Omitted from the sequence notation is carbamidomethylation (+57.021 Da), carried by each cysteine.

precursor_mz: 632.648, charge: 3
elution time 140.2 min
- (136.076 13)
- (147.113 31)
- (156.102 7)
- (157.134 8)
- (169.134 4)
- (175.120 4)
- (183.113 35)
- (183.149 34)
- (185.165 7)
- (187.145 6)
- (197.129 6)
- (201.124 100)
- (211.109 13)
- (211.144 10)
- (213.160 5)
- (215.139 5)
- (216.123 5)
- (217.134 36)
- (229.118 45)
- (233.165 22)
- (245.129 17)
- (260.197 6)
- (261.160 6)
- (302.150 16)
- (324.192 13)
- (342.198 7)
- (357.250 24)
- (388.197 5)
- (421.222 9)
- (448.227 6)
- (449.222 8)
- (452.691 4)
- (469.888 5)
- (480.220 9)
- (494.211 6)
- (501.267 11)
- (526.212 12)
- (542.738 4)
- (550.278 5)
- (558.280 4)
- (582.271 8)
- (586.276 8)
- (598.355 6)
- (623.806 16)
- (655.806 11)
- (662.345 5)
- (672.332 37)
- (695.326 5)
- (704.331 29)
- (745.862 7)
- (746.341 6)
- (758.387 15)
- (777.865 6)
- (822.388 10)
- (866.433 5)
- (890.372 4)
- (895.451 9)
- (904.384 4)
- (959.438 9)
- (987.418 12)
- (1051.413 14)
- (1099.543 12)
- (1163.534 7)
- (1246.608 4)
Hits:
  EVLFPFGFHCTGM[Oxidation]PIK	almost certain
Modifications: oxidation on M13
Formula: C89H130N20O22S2
Calculated monoisotopic mass: 1894.9110 Da
Bonds covered: 10 of 15
Peak annotations:
| m/z | ion |
|---|---|
| 201.12 | a2 |
| 229.12 | b2 |
| 672.33 | y12-CH4SO^2 |
| 217.13 | int. FP-CO |
| 183.15 | int. PI-CO |
| 147.11 | y1 |
| 704.33 | y12^2 |
| 357.25 | y3 |
| 233.17 | int. LF-CO |
| 245.13 | int. FP |
| 623.81 | y11-CH4SO^2 |
| 302.15 | int. PFG |
| 758.39 | y7-CH4SO |
| 324.19 | b3-H2O |
| 211.11 | b2-H2O |
| 1099.54 | y10-CH4SO |
| 655.81 | y11^2 |
| 211.14 | int. PI |
| 822.39 | y7 |
| 895.45 | y8-CH4SO |
| 959.44 | y8 |
| 582.27 | y10^2 |
| 586.28 | int. PFGFH |
| 449.22 | int. FPFG |
| 185.17 | int. VL-CO |
| 342.20 | b3 |
| 745.86 | y13-CH4SO^2 |
| 1163.53 | y10 |
| 260.20 | y2 |
| 777.87 | y13^2 |
| 261.16 | int. LF |
| 598.36 | y6-CH4SO |
| 213.16 | int. VL |
| 695.33 | y12-H2O^2 |
| 1246.61 | y11-CH4SO |

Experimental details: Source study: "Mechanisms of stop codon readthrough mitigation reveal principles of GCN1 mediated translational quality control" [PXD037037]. Species in the dataset: Caenorhabditis elegans and Homo sapiens. For digestion, trypsin was used. Tandem mass spectra were obtained on Q Exactive HF by means of HCD fragmentation.